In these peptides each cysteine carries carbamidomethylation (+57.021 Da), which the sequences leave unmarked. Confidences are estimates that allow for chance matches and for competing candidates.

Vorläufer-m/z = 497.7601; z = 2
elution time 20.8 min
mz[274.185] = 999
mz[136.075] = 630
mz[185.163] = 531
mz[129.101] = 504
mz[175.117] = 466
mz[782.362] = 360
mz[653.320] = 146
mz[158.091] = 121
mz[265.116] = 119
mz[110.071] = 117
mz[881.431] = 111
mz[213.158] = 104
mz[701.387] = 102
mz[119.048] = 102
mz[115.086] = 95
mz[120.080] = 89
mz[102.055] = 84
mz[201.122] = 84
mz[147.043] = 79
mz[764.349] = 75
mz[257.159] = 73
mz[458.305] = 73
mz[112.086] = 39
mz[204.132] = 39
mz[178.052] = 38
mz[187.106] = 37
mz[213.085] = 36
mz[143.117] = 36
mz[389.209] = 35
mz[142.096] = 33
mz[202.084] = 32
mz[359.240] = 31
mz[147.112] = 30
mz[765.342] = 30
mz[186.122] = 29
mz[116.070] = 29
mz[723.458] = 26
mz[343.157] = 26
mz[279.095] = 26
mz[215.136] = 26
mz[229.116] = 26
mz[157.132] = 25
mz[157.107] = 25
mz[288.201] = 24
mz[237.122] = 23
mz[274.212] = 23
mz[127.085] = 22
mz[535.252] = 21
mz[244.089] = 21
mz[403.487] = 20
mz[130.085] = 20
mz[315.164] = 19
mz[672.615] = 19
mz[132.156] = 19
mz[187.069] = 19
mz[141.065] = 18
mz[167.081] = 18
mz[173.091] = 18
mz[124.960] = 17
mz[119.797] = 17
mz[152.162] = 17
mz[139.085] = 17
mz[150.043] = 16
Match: IVETYDVR [99%]
Mods: none | Error: -7.5 ppm | Intensity explained: 68% | Bond coverage: 6 of 7 | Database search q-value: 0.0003 | Source protein: Sugar ABC transporter ATP-binding protein (SCO4886, Q9AK40) | Measured neutral mass: 993.506 Da
Ion assignments:
m/z 102.055: imm(E)
m/z 112.086: imm(R-NH3)
m/z 136.075: imm(Y)
m/z 157.107: y1-H2O
m/z 158.091: y1-NH3
m/z 175.117: y1
m/z 185.163: a2
m/z 201.122: internal-VE-CO
m/z 213.158: b2
m/z 229.116: internal-VE
m/z 237.122: internal-TY-CO
m/z 257.159: y2-NH3
m/z 265.116: internal-TY
m/z 274.185: y2
m/z 279.095: internal-YD
m/z 389.209: y3
m/z 535.252: y4-NH3
m/z 653.320: y5
m/z 764.349: y6-H2O
m/z 765.342: y6-NH3
m/z 782.362: y6
m/z 881.431: y7

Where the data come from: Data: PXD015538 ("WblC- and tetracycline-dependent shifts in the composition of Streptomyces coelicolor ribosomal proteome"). Derived from Streptomyces coelicolor A3(2). Sample conditions: strain: A3(2); material: 70S ribosome fraction; genotype: wild type; treatment: untreated. Protease for the digest: trypsin. The mass spectrometer used was Q Exactive, with HCD as the fragmentation method.